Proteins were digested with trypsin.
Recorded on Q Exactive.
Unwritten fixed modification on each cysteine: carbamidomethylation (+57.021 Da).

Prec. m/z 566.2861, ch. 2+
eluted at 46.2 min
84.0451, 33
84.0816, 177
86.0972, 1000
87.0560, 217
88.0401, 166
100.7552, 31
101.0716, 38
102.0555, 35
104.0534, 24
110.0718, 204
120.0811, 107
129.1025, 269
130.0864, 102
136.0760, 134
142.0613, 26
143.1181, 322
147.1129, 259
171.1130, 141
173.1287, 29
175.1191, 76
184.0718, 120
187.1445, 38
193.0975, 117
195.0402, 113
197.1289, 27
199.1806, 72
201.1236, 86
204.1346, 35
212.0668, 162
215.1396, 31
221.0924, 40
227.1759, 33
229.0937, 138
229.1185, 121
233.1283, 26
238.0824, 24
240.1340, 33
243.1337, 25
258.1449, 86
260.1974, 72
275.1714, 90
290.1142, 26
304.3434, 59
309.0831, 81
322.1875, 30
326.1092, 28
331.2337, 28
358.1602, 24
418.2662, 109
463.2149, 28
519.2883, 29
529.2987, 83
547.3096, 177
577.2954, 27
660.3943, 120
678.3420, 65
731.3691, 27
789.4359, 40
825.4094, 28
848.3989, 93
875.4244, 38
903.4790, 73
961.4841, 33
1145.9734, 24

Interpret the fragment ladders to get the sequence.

The 2+ precursor at m/z 566.2861 corresponds to a neutral mass of 1130.558 Da.

y ladder, starting at 19.018 for water plus a proton, read from the C-terminus:
y1 147.1129: +128.0951 = K
y2 260.1974: +113.0845 = L/I
y3 331.2337: +71.0363 = A
y4 418.2662: +87.0325 = S
y5 547.3096: +129.0434 = E
y6 660.3943: +113.0847 = L/I
y7 789.4359: +129.0416 = E
y8 903.4790: +114.0431 = N
Subtract the last y ion from the whole peptide (MH+): 228.09 = a gap consistent with M + P, or N + N

From these steps alone: [228.09 Da]NELESALK. Any L could be I.

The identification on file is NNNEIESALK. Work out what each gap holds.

The gap of 228.09 is NN, calculated 228.086.
The peptide's calculated mass is 1130.557 Da.

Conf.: 0.99
Fragment annotation: 84.0451 is immonium E-H2O, 84.0816 is immonium K-NH3, 86.0972 is immonium L/I, 87.0560 is a1, 102.0555 is immonium E, 129.1025 is y1-H2O, 130.0864 is y1-NH3, 147.1129 is y1, 212.0668 is b2-NH3, 215.1396 is int(EI-CO), 229.0937 is b2, 243.1337 is int(EI), 260.1974 is y2, 322.1875 is y6-NH3^2+, 326.1092 is b3-NH3, 331.2337 is y3, 418.2662 is y4, 529.2987 is y5-H2O, 547.3096 is y5, 660.3943 is y6, 789.4359 is y7, 903.4790 is y8